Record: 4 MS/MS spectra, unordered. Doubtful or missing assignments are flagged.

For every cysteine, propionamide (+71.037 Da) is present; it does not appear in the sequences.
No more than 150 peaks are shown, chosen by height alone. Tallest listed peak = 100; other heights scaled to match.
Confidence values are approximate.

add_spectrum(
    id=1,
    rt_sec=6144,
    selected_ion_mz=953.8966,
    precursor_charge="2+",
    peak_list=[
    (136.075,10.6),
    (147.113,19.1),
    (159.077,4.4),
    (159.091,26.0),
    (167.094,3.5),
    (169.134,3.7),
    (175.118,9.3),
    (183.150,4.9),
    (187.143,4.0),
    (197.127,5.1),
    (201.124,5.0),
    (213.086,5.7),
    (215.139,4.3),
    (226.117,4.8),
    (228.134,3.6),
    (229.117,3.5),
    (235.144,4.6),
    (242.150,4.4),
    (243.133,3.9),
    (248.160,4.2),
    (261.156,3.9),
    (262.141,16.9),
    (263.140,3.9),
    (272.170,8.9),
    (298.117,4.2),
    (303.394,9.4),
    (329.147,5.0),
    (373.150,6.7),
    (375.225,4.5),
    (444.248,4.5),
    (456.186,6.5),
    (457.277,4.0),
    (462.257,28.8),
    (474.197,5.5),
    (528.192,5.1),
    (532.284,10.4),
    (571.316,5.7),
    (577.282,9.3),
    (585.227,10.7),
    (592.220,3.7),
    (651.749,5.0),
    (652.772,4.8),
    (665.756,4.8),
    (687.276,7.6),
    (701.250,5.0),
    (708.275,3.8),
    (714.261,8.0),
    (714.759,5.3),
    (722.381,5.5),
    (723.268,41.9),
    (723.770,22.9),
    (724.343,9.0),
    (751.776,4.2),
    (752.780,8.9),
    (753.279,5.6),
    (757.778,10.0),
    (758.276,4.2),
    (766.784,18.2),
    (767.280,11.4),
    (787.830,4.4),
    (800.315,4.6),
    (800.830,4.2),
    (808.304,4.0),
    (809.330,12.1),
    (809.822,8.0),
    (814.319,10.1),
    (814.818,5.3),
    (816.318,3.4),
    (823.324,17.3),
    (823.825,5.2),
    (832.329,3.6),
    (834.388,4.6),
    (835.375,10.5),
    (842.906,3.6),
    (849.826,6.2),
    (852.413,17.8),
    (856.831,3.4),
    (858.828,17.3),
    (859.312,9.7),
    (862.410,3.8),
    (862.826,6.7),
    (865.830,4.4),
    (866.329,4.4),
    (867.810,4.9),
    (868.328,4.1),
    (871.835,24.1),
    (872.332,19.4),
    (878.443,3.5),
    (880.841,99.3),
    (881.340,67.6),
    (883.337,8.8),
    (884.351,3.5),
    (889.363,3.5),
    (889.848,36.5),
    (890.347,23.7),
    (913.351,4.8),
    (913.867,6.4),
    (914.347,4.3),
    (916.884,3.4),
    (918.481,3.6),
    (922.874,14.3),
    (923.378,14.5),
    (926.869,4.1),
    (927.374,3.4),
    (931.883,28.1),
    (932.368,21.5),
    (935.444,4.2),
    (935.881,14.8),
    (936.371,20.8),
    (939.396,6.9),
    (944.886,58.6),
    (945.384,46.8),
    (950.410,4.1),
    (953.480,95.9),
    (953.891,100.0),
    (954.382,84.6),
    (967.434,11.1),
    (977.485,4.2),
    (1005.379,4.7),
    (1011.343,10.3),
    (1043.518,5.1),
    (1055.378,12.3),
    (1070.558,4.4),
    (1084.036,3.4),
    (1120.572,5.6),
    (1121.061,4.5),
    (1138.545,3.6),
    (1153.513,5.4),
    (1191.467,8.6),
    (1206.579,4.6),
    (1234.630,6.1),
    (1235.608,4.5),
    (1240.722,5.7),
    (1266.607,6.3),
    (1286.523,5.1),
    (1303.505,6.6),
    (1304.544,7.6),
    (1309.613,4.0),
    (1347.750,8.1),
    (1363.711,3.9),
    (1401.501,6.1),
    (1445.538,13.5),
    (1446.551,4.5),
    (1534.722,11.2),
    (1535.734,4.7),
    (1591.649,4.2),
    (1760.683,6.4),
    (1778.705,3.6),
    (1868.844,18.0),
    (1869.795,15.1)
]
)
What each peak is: 147.113 y1; 159.091 W immonium; 262.141 y2; 375.225 y3; 444.248 y4-H2O; 462.257 y4; 474.197 internal-WGTE; 577.282 y5; 724.343 y6; 834.388 y7-H2O; 835.375 y7-NH3; 852.413 y7; 944.886 parent-H2O^2+; 945.384 parent-H2O^2+ isotope; 950.410 y8-NH3; 953.891 parent^2+; 967.434 y8; 1055.378 b8; 1153.513 y9; 1266.607 y10; 1445.538 b11; 1446.551 b11 isotope; 1760.683 b14
Top hit: S[+79.9663]WGTELWDQFDSLDK (0.80); else SWGT[+79.9663]ELWDQFDSLDK (0.15)
Positional isomers that this scan does not fully resolve.

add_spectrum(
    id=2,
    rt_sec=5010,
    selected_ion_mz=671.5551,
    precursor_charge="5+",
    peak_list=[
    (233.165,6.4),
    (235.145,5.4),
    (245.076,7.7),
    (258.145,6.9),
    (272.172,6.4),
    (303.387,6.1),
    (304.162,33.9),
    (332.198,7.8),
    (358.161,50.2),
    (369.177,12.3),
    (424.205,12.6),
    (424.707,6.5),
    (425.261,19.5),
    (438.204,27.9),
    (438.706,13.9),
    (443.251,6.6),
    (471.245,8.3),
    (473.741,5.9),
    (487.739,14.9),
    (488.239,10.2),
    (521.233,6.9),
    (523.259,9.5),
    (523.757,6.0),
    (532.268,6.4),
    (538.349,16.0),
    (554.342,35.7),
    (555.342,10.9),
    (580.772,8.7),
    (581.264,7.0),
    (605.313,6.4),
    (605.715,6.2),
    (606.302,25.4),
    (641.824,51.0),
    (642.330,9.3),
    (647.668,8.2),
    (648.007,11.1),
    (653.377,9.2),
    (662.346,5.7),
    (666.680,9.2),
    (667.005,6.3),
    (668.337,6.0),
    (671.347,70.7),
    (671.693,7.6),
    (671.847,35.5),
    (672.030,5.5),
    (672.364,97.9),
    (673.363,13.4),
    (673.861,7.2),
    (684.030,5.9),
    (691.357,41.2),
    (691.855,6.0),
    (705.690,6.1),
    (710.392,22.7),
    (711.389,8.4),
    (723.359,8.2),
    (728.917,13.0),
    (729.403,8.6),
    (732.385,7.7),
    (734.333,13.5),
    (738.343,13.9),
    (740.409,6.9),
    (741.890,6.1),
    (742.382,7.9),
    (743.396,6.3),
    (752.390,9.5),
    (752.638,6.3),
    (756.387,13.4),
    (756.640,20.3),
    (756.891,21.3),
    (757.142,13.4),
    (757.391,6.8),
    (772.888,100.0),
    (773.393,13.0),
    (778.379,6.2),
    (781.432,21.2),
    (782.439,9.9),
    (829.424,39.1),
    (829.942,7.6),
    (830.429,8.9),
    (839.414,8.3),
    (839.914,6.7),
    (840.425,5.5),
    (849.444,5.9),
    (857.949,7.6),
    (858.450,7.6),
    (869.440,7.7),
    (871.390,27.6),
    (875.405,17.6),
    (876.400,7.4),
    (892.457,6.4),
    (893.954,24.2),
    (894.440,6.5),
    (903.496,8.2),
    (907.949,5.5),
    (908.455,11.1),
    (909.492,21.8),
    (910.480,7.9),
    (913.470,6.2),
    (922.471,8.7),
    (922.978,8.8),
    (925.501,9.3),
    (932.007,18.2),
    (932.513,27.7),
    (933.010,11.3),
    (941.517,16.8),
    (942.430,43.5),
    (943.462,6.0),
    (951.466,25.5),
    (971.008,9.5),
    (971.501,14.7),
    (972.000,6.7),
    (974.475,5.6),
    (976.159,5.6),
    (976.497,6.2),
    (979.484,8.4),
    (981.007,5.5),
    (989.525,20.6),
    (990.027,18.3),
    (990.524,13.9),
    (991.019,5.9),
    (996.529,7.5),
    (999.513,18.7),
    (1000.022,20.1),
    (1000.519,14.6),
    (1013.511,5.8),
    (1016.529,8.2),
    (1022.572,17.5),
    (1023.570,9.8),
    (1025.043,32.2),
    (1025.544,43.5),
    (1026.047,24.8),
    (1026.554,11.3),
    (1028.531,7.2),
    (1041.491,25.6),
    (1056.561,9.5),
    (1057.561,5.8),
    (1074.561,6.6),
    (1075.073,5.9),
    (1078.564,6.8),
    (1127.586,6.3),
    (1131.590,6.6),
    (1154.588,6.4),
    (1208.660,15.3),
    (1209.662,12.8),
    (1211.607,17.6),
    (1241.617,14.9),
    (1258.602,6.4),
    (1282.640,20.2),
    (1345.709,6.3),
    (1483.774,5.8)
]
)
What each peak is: 332.198 b3; 425.261 y3; 538.349 y4; 605.313 y27^5+; 653.377 y5; 710.392 y6; 711.389 y6 isotope; 741.890 y12^2+; 781.432 y7; 782.439 y7 isotope; 892.457 y8-NH3; 903.496 y15^2+; 909.492 y8; 932.007 y16^2+; 932.513 y16^2+ isotope; 933.010 y16^2+ 2nd isotope; 981.007 y17-NH3^2+; 989.525 y17^2+; 990.027 y17^2+ isotope; 990.524 y17^2+ 2nd isotope; 991.019 y17^2+ 3rd isotope; 1016.529 y18-NH3^2+; 1022.572 y9; 1023.570 y9 isotope; 1025.043 y18^2+; 1025.544 y18^2+ isotope; 1026.047 y18^2+ 2nd isotope; 1026.554 y18^2+ 3rd isotope; 1074.561 y19^2+; 1208.660 y10; 1209.662 y10 isotope; 1345.709 y11
Top hit: AFLPTSHLSDHVAN[+0.9840]GPLLHHWLQAGDILHR (0.98)

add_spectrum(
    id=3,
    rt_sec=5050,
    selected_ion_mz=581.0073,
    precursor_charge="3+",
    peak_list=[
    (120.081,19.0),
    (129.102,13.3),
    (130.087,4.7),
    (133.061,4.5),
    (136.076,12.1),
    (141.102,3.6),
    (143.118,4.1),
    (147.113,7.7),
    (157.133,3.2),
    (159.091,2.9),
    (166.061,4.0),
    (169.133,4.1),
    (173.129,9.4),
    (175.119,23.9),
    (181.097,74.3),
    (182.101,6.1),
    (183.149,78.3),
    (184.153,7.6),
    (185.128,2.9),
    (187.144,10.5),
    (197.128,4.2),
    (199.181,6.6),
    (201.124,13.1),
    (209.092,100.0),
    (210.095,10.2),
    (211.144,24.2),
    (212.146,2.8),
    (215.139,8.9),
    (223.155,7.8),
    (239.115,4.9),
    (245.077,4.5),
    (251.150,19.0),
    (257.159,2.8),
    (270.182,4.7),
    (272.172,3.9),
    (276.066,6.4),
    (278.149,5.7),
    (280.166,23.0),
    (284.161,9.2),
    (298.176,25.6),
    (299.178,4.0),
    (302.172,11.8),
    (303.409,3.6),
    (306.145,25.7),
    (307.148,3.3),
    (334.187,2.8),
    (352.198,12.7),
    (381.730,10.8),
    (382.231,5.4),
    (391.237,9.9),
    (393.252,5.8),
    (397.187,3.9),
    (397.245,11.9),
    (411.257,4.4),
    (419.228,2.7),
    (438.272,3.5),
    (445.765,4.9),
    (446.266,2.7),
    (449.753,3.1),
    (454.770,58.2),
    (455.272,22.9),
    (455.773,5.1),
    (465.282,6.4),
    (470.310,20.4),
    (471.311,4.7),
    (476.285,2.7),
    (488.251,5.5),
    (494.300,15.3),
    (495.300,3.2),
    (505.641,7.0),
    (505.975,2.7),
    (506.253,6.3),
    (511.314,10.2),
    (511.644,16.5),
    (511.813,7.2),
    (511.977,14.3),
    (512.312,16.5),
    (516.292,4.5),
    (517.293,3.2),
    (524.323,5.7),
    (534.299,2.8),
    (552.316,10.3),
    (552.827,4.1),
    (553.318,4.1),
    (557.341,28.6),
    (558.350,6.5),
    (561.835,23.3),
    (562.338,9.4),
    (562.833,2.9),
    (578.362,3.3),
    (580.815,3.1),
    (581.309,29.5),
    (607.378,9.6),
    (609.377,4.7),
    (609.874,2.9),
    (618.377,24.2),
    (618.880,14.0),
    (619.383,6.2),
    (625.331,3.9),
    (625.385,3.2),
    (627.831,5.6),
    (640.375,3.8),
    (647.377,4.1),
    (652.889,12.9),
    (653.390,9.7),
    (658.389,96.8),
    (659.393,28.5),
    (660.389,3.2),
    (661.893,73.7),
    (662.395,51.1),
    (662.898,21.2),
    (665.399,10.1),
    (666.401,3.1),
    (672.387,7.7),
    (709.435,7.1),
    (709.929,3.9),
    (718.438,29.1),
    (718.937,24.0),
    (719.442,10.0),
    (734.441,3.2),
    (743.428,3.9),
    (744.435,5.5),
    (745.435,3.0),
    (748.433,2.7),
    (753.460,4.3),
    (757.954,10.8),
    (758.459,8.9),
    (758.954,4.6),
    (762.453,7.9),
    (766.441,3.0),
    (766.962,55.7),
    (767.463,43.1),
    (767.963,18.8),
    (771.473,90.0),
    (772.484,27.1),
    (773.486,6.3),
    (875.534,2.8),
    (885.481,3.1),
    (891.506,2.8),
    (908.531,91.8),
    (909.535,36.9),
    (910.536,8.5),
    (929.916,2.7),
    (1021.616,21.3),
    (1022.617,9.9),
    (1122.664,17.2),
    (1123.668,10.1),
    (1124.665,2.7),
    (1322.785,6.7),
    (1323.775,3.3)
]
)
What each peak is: 169.133 internal-PV-CO; 173.129 internal-LS-CO; 175.119 y1; 181.097 a2; 182.101 a2 isotope; 183.149 internal-PL-CO; 184.153 internal-PL-CO isotope; 187.144 internal-LT-CO; 197.128 internal-PV; 201.124 internal-LS; 209.092 b2; 210.095 b2 isotope; 211.144 internal-PL; 212.146 internal-PL isotope; 215.139 internal-LT; 223.155 internal-IH-CO; 251.150 internal-IH; 257.159 y2-NH3; 278.149 a3; 280.166 internal-PLS-H2O; 284.161 internal-SPV; 298.176 internal-PLS; 299.178 internal-PLS isotope; 302.172 internal-SLT; 306.145 b3; 307.148 b3 isotope; 334.187 internal-TIH-H2O; 352.198 internal-TIH; 391.237 a4; 419.228 b4; 445.765 y8-H2O^2+; 446.266 y8-H2O^2+ isotope; 454.770 y8^2+; 455.272 y8^2+ isotope; 455.773 y8^2+ 2nd isotope; 465.282 internal-LTIH; 470.310 y4; 471.311 y4 isotope; 488.251 b5-H2O; 511.314 y9^2+; 511.644 y14^3+; 511.813 y9^2+ isotope; 511.977 y14^3+ isotope; 512.312 y14^3+ 2nd isotope; 552.827 y10-H2O^2+; 557.341 y5; 558.350 y5 isotope; 561.835 y10^2+; 562.338 y10^2+ isotope; 609.377 y11-H2O^2+; 609.874 y11-H2O^2+ isotope; 618.377 y11^2+; 618.880 y11^2+ isotope; 619.383 y11^2+ 2nd isotope; 640.375 y6-H2O; 652.889 y12-H2O^2+; 653.390 y12-H2O^2+ isotope; 658.389 y6; 659.393 y6 isotope; 661.893 y12^2+; 662.395 y12^2+ isotope; 662.898 y12^2+ 2nd isotope; 709.435 y13-H2O^2+; 718.438 y13^2+; 718.937 y13^2+ isotope; 719.442 y13^2+ 2nd isotope; 753.460 y7-H2O; 757.954 y14-H2O^2+; 758.459 y14-H2O^2+ isotope; 758.954 y14-H2O^2+ 2nd isotope; 766.962 y14^2+; 767.463 y14^2+ isotope; 767.963 y14^2+ 2nd isotope; 771.473 y7; 891.506 y8-NH3; 908.531 y8; 909.535 y8 isotope; 910.536 y8 2nd isotope; 1021.616 y9; 1022.617 y9 isotope; 1122.664 y10; 1123.668 y10 isotope; 1124.665 y10 2nd isotope; 1322.785 y12
Top hit: [-18.0106]-EPPLSLTIHLTSPVVR (0.75)

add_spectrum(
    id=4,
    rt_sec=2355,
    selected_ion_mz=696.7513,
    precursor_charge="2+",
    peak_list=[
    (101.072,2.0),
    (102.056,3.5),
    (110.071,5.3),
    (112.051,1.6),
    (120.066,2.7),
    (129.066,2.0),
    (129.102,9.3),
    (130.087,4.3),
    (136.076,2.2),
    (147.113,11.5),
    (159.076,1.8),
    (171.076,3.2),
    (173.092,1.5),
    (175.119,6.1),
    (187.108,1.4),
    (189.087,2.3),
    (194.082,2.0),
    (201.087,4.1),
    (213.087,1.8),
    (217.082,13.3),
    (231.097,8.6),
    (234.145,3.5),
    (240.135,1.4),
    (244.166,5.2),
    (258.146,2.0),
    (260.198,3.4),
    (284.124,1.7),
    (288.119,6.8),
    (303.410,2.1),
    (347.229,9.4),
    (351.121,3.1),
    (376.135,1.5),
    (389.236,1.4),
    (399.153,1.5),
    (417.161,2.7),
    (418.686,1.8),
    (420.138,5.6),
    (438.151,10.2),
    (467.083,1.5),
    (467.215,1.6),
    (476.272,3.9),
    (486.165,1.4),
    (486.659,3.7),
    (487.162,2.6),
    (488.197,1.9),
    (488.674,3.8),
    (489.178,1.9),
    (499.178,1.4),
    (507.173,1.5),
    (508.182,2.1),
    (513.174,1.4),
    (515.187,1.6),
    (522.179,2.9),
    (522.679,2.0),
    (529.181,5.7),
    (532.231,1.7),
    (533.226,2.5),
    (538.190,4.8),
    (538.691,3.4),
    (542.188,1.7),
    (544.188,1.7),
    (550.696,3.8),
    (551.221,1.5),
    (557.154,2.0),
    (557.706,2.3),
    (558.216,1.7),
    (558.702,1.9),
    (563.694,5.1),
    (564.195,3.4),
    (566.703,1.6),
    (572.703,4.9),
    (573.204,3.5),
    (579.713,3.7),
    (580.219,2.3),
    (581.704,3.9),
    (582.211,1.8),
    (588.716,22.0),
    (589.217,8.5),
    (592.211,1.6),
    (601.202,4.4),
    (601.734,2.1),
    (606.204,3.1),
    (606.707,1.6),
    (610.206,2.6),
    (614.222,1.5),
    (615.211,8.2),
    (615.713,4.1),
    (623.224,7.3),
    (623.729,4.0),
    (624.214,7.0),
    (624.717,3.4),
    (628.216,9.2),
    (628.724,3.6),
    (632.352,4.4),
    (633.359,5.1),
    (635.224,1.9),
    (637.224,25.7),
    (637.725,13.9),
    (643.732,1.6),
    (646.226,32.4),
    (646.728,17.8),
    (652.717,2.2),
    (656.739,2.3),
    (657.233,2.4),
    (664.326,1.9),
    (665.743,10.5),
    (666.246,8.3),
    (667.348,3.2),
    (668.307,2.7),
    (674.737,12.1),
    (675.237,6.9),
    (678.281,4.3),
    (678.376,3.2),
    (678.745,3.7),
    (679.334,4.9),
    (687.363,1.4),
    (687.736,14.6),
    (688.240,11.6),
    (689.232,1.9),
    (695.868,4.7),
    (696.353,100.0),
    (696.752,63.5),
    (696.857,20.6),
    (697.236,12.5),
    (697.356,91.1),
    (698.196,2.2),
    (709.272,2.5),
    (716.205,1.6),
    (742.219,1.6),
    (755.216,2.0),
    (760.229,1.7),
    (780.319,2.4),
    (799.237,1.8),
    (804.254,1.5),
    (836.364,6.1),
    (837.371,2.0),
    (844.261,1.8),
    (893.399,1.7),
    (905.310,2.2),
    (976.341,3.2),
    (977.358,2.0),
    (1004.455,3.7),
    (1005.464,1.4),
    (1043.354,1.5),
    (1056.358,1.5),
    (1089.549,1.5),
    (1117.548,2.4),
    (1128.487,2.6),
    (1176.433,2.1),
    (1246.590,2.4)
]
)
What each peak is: 102.056 y1-H2O; 120.066 y1; 189.087 a2; 217.082 b2; 231.097 y2-H2O; 288.119 b3; 399.153 b4-H2O; 417.161 b4; 488.197 b5; 687.736 parent-H2O^2+; 688.240 parent-H2O^2+ isotope; 689.232 y6; 696.752 parent^2+; 804.254 y7; 905.310 y8; 976.341 y9; 1043.354 b10; 1176.433 y11
Top hit: TDAEATDTEATET with a calcium ion in place of two protons (+37.947 Da) (unlocalised) (0.40)

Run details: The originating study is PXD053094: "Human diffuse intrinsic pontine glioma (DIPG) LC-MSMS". Organism(s): Homo sapiens. The study examines how H3.3K27M oncohistones drive CREB5/ID1 expression to sustain stem-like states in diffuse intrinsic pontine glioma cells, and how CREB5 cooperates with BRG1. Flag-tag immunoprecipitation coupled with mass spectrometry was used to identify interaction partners of a Flag-tagged bait, compared with an empty-vector control. Sample details: material: anti-Flag immunoprecipitate from whole-cell lysate; extract: Flag affinity pull-down, SDS-PAGE gel bands. The enzyme used for digestion was trypsin. MS2 spectra: HCD, acquired on Q Exactive HF.